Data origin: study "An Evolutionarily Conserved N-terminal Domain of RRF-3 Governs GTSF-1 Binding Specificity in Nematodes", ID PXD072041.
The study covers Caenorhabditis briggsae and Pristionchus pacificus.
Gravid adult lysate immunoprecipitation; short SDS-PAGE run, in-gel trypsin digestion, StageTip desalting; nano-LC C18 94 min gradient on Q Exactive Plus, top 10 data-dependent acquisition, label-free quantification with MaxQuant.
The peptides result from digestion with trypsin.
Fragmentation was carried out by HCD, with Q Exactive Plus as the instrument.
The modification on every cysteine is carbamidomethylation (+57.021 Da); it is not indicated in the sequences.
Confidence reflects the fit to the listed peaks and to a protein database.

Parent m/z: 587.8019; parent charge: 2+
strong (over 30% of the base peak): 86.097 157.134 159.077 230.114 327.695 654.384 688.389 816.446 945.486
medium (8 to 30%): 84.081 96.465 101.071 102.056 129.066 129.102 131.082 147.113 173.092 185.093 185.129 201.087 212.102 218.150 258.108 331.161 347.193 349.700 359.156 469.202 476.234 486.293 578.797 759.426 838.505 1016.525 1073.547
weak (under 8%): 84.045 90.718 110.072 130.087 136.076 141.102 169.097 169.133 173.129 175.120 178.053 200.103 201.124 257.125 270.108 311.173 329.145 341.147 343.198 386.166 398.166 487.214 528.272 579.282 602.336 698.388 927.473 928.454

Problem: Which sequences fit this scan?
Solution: TGAEGAVLEEAK 0.99

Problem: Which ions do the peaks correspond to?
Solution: 147.11 (y1 +K), 218.15 (y2 +A), 347.19 (y3 +E), 476.23 (y4 +E), 688.39 (y6 +VL), 759.43 (y7 +A), 816.45 (y8 +G), 945.49 (y9 +E), 1016.53 (y10 +A), 1073.55 (y11 +G), 159.08 (b2 +TG), 230.11 (b3 +A), 359.16 (b4 +E), 487.21 (b6 +GA), 129.10 (y1-H2O), 130.09 (y1-NH3), 201.12 (y2-NH3), 927.47 (y9-H2O), 928.45 (y9-NH3), 528.27 (y11-H2O++), 212.10 (b3-H2O), 341.15 (b4-H2O), 398.17 (b5-H2O), 469.20 (b6-H2O), 131.08 (a2), 331.16 (a4), 578.80 (p-H2O++), 101.07 (int. GA-CO), 129.07 (int. GA), 173.09 (int. AE-CO), 201.09 (int. AE), 258.11 (int. GAE), 329.15 (int. AEGA), 84.05 (immonium E-H2O), 84.08 (immonium K-NH3), 86.10 (immonium L/I), 102.06 (immonium E)